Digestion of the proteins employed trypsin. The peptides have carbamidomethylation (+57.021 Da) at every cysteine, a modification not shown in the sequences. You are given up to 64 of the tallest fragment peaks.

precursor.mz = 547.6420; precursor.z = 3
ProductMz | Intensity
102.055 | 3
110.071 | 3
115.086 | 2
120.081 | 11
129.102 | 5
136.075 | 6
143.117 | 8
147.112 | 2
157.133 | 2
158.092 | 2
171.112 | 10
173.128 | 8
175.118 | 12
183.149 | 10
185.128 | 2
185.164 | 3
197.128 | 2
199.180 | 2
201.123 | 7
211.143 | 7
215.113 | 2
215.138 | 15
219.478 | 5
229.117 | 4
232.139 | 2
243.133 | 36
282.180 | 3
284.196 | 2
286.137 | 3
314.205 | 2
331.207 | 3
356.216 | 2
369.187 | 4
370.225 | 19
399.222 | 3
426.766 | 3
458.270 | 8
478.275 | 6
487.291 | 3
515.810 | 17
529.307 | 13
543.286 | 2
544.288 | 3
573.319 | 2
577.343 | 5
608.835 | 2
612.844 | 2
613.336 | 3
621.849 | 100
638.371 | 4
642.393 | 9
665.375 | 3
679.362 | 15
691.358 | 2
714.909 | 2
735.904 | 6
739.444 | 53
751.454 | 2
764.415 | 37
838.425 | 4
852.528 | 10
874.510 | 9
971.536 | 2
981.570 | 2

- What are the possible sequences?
  LGIDPDRPTVVFVGR
How sure: 99%

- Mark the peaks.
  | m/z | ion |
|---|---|
| 120.08 | immonium F |
| 143.12 | a2 |
| 158.09 | y1-17 |
| 171.11 | b2 |
| 173.13 | internal TV-28 |
| 175.12 | y1 |
| 201.12 | internal TV |
| 215.11 | y2-17 |
| 229.12 | internal ID |
| 232.14 | y2 |
| 284.20 | b3 |
| 286.14 | internal GID |
| 331.21 | y3 |
| 369.19 | internal PDR |
| 399.22 | b4 |
| 478.28 | y4 |
| 515.81 | y9^2+ |
| 573.32 | y10^2+ |
| 577.34 | y5 |
| 612.84 | y11-18^2+ |
| 613.34 | y11-17^2+ |
| 621.85 | y11^2+ |
| 679.36 | y12^2+ |
| 735.90 | y13^2+ |
| 764.42 | y14^2+ |
| 874.51 | y8 |

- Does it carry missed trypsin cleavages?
  None.